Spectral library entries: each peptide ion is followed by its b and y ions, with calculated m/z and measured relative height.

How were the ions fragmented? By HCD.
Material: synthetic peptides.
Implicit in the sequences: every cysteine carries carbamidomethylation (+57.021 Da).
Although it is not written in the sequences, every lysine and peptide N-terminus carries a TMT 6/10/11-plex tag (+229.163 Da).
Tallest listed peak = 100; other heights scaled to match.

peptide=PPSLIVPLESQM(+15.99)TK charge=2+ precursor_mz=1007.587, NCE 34
327.223|6.0 <b_1>
376.276|45.0 <y_1>
477.323|23.0 <y_2>
511.308|16.0 <b_3>
589.818|1.0 <y_8^2>
624.392|44.0 <b_4>
737.476|72.0 <b_5>
752.417|3.0 <y_4>
836.544|100.0 <b_6>
839.449|9.0 <y_5>
968.492|4.0 <y_6>
1046.681|5.0 <b_8>
1081.576|1.0 <y_7>
1175.724|9.0 <b_9>
1178.629|28.0 <y_8>
1262.756|3.0 <b_10>
1277.697|7.0 <y_9>
1390.814|6.0 <b_11>
1687.950|2.0 <y_13>

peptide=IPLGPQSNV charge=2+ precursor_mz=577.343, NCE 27
118.086|1.0 <y_1>
232.129|16.0 <y_2>
319.161|13.0 <y_3>
343.254|49.0 <b_1>
544.273|8.0 <y_5>
553.391|59.0 <b_3>
601.294|7.0 <y_6>
610.413|100.0 <b_4>
811.431|14.0 <y_8>
835.524|35.0 <b_6>
922.556|15.0 <b_7>
1036.599|4.0 <b_8>

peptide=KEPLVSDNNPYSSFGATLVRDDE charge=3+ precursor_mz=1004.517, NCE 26
294.218|2.0 <b_1^2>
358.739|15.0 <b_2^2>
463.807|10.0 <b_4^2>
513.342|19.0 <b_5^2>
534.215|13.0 <y_4>
556.858|9.0 <b_6^2>
614.371|50.0 <b_7^2>
633.284|7.0 <y_5>
671.393|18.0 <b_8^2>
716.471|5.0 <b_2>
728.414|100.0 <b_9^2>
746.368|5.0 <y_6>
776.940|15.0 <b_10^2>
778.865|29.0 <y_14^2>
835.886|6.0 <y_15^2>
847.416|12.0 <y_7>
858.472|32.0 <b_11^2>
901.988|24.0 <b_12^2>
918.453|7.0 <y_8>
945.504|10.0 <b_13^2>
975.474|28.0 <y_9>
1019.038|12.0 <b_14^2>
1025.676|8.0 <b_5>
1047.549|6.0 <b_15^2>
1083.068|9.0 <b_16^2>
1122.543|14.0 <y_10>
1133.591|7.0 <b_17^2>
1209.575|18.0 <y_11>
1239.668|6.0 <b_19^2>
1296.607|17.0 <y_12>
1341.778|5.0 <b_8>
1455.821|8.0 <b_9>
1459.670|3.0 <y_13>
1556.723|15.0 <y_14>

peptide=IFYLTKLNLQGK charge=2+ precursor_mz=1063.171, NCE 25
343.254|87.0 <b_1>
376.276|35.0 <y_1>
433.297|100.0 <y_2>
490.323|37.0 <b_2>
561.356|49.0 <y_3>
653.386|50.0 <b_3>
674.440|31.0 <y_4>
766.470|58.0 <b_4>
788.483|71.0 <y_5>
818.514|49.0 <y_10^2>
847.026|28.0 <b_10^2>
867.518|29.0 <b_5>
892.048|67.0 <y_11^2>
901.567|70.0 <y_6>
1224.776|49.0 <b_6>
1337.860|59.0 <b_7>
1472.956|37.0 <y_9>
1564.987|31.0 <b_9>
1693.045|37.0 <b_10>

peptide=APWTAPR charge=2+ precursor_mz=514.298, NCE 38
175.119|31.0 <y_1>
272.172|26.0 <y_2>
301.207|100.0 <b_1>
343.209|10.0 <y_3>
364.198|7.0 <y_6^2>
398.260|4.0 <b_2>
444.257|8.0 <y_4>
584.339|9.0 <b_3>
630.336|4.0 <y_5>
685.387|18.0 <b_4>
727.389|43.0 <y_6>
756.424|15.0 <b_5>

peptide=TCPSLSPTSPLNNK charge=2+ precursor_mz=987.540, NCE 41
331.218|92.0 <b_1>
376.276|77.0 <y_1>
490.319|54.0 <y_2>
491.249|100.0 <b_2>
588.301|13.0 <b_3>
604.362|47.0 <y_3>
675.333|82.0 <b_4>
717.446|8.0 <y_4>
742.420|11.0 <y_12^2>
788.417|45.0 <b_5>
814.498|63.0 <y_5>
875.449|48.0 <b_6>
901.530|22.0 <y_6>
1002.578|5.0 <y_7>
1073.550|7.0 <b_8>
1099.631|21.0 <y_8>
1160.582|7.0 <b_9>
1186.663|7.0 <y_9>

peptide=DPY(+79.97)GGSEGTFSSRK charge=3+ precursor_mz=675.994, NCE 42
310.208|2.0 <y_3^2>
345.197|100.0 <b_1>
353.724|3.0 <y_4^2>
376.276|19.0 <y_1>
427.258|3.0 <y_5^2>
442.250|5.0 <b_2>
477.782|3.0 <y_6^2>
506.293|16.0 <y_7^2>
570.814|4.0 <y_8^2>
614.330|3.0 <y_9^2>
619.409|2.0 <y_3>
642.841|4.0 <y_10^2>
671.352|8.0 <y_11^2>
685.280|4.0 <b_3>
706.441|3.0 <y_4>
742.301|3.0 <b_4>
799.323|6.0 <b_5>
825.854|1.0 <b_13^2>
841.393|28.0 <y_13^2>
853.509|2.0 <y_5>
954.557|2.0 <y_6>
1011.578|5.0 <y_7>
1015.397|2.0 <b_7>
1072.419|3.0 <b_8>
1140.621|2.0 <y_8>
1341.696|4.0 <y_11>

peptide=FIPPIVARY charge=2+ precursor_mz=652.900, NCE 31
182.081|3.0 <y_1>
338.182|1.0 <y_2>
377.239|41.0 <b_1>
408.242|2.0 <y_7^2>
409.219|1.0 <y_3>
490.323|61.0 <b_2>
508.288|2.0 <y_4>
562.363|21.0 <b_8^2>
587.375|2.0 <b_3>
718.425|8.0 <y_6>
797.512|22.0 <b_5>
815.477|100.0 <y_7>
896.581|7.0 <b_6>
928.561|27.0 <y_8>
967.618|5.0 <b_7>

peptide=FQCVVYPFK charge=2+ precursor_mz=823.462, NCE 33
376.276|29.0 <y_1>
377.239|25.0 <b_1>
505.297|21.0 <b_2>
523.344|4.0 <y_2>
620.397|100.0 <y_3>
665.328|24.0 <b_3>
764.396|37.0 <b_4>
783.460|53.0 <y_4>
863.465|58.0 <b_5>
882.529|23.0 <y_5>
981.597|8.0 <y_6>
1026.528|45.0 <b_6>
1141.628|10.0 <y_7>
1269.686|7.0 <y_8>
1270.649|6.0 <b_8>

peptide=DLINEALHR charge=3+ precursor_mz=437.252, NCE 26
156.593|6.0 <y_2^2>
175.119|15.0 <y_1>
213.135|7.0 <y_3^2>
248.653|8.0 <y_4^2>
312.178|28.0 <y_2>
313.174|6.0 <y_5^2>
345.197|12.0 <b_1>
370.196|11.0 <y_6^2>
425.262|54.0 <y_3>
458.281|100.0 <b_2>
496.299|45.0 <y_4>
568.319|1.0 <b_8^2>
571.365|55.0 <b_3>
625.342|27.0 <y_5>
685.408|35.0 <b_4>
739.385|33.0 <y_6>
814.451|16.0 <b_5>
885.488|7.0 <b_6>
998.572|2.0 <b_7>

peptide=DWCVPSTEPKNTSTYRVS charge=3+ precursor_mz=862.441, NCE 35
205.118|5.0 <y_2>
345.197|100.0 <b_1>
361.219|6.0 <y_3>
524.283|7.0 <y_4>
531.276|27.0 <b_2>
625.330|5.0 <y_5>
642.859|1.0 <y_9^2>
691.307|67.0 <b_3>
691.385|45.0 <y_10^2>
712.362|6.0 <y_6>
755.907|5.0 <y_11^2>
790.376|73.0 <b_4>
806.431|7.0 <y_12^2>
813.410|8.0 <y_7>
829.934|5.0 <b_10^2>
849.947|3.0 <y_13^2>
886.956|6.0 <b_11^2>
898.473|44.0 <y_14^2>
927.453|9.0 <y_8>
937.480|2.0 <b_12^2>
948.007|5.0 <y_15^2>
974.460|5.0 <b_6>
980.996|2.0 <b_13^2>
1028.023|4.0 <y_16^2>
1031.519|3.0 <b_14^2>
1075.508|4.0 <b_7>
1113.051|3.0 <b_15^2>
1121.062|10.0 <y_17^2>
1204.551|11.0 <b_8>
1381.764|12.0 <y_10>
1795.939|9.0 <y_14>

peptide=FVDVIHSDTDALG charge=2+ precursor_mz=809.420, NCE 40
377.239|14.0 <b_1>
470.776|14.0 <b_6^2>
476.307|8.0 <b_2>
514.292|8.0 <b_7^2>
571.806|14.0 <b_8^2>
591.334|100.0 <b_3>
622.330|3.0 <b_9^2>
679.843|20.0 <b_10^2>
690.402|85.0 <b_4>
715.362|1.0 <b_11^2>
803.486|71.0 <b_5>
940.545|2.0 <b_6>